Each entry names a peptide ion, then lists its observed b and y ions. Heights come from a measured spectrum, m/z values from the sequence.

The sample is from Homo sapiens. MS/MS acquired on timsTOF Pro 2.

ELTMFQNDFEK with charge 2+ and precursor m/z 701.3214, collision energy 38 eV
[344.182, 35] [b3+]
[652.294, 39] [y5+]
[780.352, 81] [y6+]
[927.421, 92] [y7+]
[1058.461, 100] [y8+]
[1159.509, 36] [y9+]

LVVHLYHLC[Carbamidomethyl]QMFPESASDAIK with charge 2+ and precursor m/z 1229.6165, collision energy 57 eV
[449.287, 63] [b4+]
[562.371, 97] [b5+]
[725.434, 49] [b6+]
[820.405, 24] [y8+]
[862.493, 82] [b7+]
[917.457, 67] [y9+]
[975.577, 100] [b8+]
[1064.526, 58] [y10+]
[1135.608, 49] [b9+]
[1195.566, 76] [y11+]

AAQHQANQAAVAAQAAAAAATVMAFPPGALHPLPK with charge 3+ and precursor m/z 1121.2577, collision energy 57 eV
[454.302, 65] [y4+]
[496.239, 100] [b10++]
[545.773, 68] [b11++]
[587.343, 56] [y11++]
[607.295, 31] [b6+]
[616.810, 5] [b13++]
[680.839, 58] [b14++]
[704.445, 34] [y6+]
[716.358, 12] [b15++]
[721.338, 67] [b7+]
[751.877, 58] [b16++]
[822.914, 11] [b18++]
[823.958, 55] [y16++]
[849.396, 48] [b8+]
[920.433, 37] [b9+]
[929.557, 42] [y9+]
[930.514, 23] [y19++]
[991.470, 29] [b10+]
[1026.609, 59] [y10+]
[1161.576, 39] [b12+]
[1244.715, 47] [y12+]
[1375.755, 24] [y13+]
[1431.709, 36] [b15+]

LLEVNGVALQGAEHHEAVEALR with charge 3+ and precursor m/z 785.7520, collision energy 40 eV
[227.175, 67] [b2+]
[356.218, 79] [b3+]
[359.240, 48] [y3+]
[462.749, 55] [y8++]
[488.283, 98] [y4+]
[531.278, 57] [y9++]
[587.351, 48] [y5+]
[626.351, 23] [b6+]
[631.318, 37] [y11++]
[658.388, 37] [y6+]
[659.829, 62] [y12++]
[723.858, 36] [y13++]
[725.419, 27] [b7+]
[780.400, 47] [y14++]
[784.913, 53] [b15++]
[787.431, 29] [y7+]
[815.918, 81] [y15++]
[865.453, 38] [y16++]
[893.963, 100] [y17++]
[909.540, 27] [b9+]
[924.490, 35] [y8+]
[950.985, 74] [y18++]
[1000.519, 33] [y19++]
[1061.549, 23] [y9+]
[1065.040, 95] [y20++]
[1121.582, 42] [y21++]
[1190.591, 4] [y10+]
[1261.628, 4] [y11+]
[1318.650, 9] [y12+]
[1446.708, 39] [y13+]
[1559.792, 9] [y14+]

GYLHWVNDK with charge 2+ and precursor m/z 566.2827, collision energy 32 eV
[376.183, 74] [y3+]
[471.235, 52] [b4+]
[475.251, 46] [y4+]
[657.314, 49] [b5+]
[661.330, 100] [y5+]
[756.383, 38] [b6+]
[798.389, 46] [y6+]
[911.473, 50] [y7+]

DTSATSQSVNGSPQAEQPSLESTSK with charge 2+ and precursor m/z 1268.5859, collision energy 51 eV
[422.225, 80] [y4+]
[476.199, 94] [b5+]
[664.351, 42] [y6+]
[691.289, 72] [b7+]
[751.383, 63] [y7+]
[778.321, 88] [b8+]
[848.436, 90] [y8+]
[877.390, 32] [b9+]
[976.495, 66] [y9+]
[991.433, 100] [b10+]
[1105.537, 23] [y10+]
[1135.486, 56] [b12+]
[1401.686, 42] [y13+]
[1488.718, 46] [y14+]
[1545.739, 18] [y15+]

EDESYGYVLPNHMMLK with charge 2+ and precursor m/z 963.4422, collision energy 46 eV
[374.119, 100] [b3+]
[461.151, 50] [b4+]
[624.215, 91] [b5+]
[870.432, 79] [y7+]
[943.368, 65] [b8+]
[983.516, 36] [y8+]
[1082.585, 84] [y9+]

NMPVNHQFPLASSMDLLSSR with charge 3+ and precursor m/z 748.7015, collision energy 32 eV
[246.091, 40] [b2+]
[349.183, 36] [y3+]
[411.213, 74] [y7++]
[462.267, 39] [y4+]
[533.250, 96] [b9++]
[575.351, 83] [y5+]
[589.792, 100] [b10++]
[590.306, 16] [y11++]
[625.311, 44] [b11++]
[638.832, 38] [y12++]
[690.378, 92] [y6+]
[693.314, 56] [b6+]
[712.366, 23] [y13++]
[821.419, 67] [y7+]
[908.451, 41] [y8+]
[951.481, 36] [y17++]
[968.441, 29] [b8+]
[995.483, 33] [y9+]
[1000.007, 15] [y18++]
[1065.527, 55] [y19++]
[1066.520, 35] [y10+]
[1249.615, 25] [b11+]
[1276.657, 21] [y12+]
[1423.725, 43] [y13+]

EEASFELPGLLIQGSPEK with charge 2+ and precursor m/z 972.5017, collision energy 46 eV
[330.130, 34] [b3+]
[373.208, 33] [y3+]
[417.162, 39] [b4+]
[564.230, 51] [b5+]
[645.320, 23] [y6+]
[693.273, 46] [b6+]
[758.404, 49] [y7+]
[806.357, 28] [b7+]
[871.488, 18] [y8+]
[960.431, 75] [b9+]
[984.572, 100] [y9+]
[1041.594, 89] [y10+]
[1138.647, 52] [y11+]
[1251.731, 31] [y12+]
[1380.773, 24] [y13+]

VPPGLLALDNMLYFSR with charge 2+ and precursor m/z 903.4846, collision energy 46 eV
[262.151, 100] [y2+]
[409.219, 93] [y3+]
[464.287, 83] [b5+]
[577.371, 65] [b6+]
[648.408, 72] [b7+]
[685.367, 62] [y5+]
[761.492, 55] [b8+]
[930.450, 34] [y7+]
[1229.598, 40] [y10+]